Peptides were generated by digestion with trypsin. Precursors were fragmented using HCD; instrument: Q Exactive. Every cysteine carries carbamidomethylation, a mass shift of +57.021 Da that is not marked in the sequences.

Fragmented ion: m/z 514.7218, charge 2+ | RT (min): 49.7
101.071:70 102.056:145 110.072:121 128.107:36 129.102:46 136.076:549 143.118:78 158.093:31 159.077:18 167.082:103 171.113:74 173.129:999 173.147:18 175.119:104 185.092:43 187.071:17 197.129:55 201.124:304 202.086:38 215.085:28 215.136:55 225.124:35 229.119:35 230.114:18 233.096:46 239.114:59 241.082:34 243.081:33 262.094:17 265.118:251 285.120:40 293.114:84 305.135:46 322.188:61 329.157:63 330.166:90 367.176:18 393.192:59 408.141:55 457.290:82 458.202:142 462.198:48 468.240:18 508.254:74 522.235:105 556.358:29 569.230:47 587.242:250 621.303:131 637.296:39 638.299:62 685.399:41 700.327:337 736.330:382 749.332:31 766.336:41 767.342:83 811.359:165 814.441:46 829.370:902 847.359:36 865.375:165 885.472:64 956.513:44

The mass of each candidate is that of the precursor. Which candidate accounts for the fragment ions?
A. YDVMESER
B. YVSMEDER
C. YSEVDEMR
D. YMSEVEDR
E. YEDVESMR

Answer: E (YEDVESMR).

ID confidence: very strong
Matched peaks: 175.12 (y1+) | 393.19 (y3+) | 522.24 (y4+) | 621.30 (y5+) | 736.33 (y6+) | 865.38 (y7+) | 293.11 (b2+) | 408.14 (b3+) | 158.09 (y1-NH3+) | 847.36 (y7-H2O+) | 265.12 (a2+) | 102.06 (imm E) | 136.08 (imm Y)